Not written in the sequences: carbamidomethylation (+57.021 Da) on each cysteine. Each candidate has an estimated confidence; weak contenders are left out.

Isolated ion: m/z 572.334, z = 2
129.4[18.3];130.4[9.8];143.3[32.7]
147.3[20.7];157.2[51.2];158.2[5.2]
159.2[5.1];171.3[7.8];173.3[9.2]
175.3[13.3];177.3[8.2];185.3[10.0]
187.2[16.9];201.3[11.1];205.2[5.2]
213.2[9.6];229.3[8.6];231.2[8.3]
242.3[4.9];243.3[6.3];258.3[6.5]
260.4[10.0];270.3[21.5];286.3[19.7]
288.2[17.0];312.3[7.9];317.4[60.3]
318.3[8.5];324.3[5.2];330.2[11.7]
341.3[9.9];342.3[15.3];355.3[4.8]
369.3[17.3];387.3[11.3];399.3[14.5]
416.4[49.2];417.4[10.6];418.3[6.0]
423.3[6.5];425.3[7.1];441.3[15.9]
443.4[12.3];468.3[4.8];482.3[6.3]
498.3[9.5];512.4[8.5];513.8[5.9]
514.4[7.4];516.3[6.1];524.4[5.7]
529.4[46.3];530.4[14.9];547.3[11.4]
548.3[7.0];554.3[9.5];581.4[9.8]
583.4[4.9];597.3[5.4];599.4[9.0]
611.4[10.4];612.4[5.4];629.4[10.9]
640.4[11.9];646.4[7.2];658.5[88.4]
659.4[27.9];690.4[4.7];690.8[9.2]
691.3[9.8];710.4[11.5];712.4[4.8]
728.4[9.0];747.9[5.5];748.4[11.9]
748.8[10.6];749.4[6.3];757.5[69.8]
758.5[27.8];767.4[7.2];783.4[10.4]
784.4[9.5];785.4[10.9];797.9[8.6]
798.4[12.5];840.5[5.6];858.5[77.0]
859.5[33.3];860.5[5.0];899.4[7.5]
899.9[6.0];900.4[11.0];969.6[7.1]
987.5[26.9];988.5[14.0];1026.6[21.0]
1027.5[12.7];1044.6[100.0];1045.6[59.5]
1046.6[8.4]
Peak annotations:
y1: 147.3
y2: 260.4
y3: 317.4
y4: 416.4
y5: 529.4
y6: 658.5
y7: 757.5
y8: 858.5
y9: 987.5
y10: 1044.6
b2: 157.2
b3: 286.3
b4: 387.3
b7: 728.4
y2-H2O: 242.3
y2-NH3: 243.3
y4-NH3: 399.3
y5-NH3: 512.4
y6-H2O: 640.4
y8-H2O: 840.5
y10-H2O: 1026.6
b4-H2O: 369.3
b5-H2O: 468.3
b6-H2O: 597.3
b7-H2O: 710.4
a3: 258.3
y4 13C: 417.4
y5 13C: 530.4
y6 13C: 659.4
y7 13C: 758.5
y8 13C: 859.5
y9 13C: 988.5
y10-H2O 13C: 1027.5
y10 13C: 1045.6
Proposed sequence: VGETVELVGIK
Estimated probability: 99%
Modifications: none
Formula: C51H90N12O17
Bonds covered: 10 of 10
Taxon: Trichodesmium erythraeum
Neutral mass: 1142.653 Da
Residues whose order the peaks leave open: none

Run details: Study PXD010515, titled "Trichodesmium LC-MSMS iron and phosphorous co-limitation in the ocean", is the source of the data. Sample source (organism): Trichodesmium erythraeum IMS101. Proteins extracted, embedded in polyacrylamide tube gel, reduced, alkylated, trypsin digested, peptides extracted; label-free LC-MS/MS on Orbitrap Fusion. Conditions of this sample: strain: IMS101. Proteolysis: trypsin. MS instrument: Orbitrap Fusion. The fragment scans are low resolution (about ±0.5 m/z).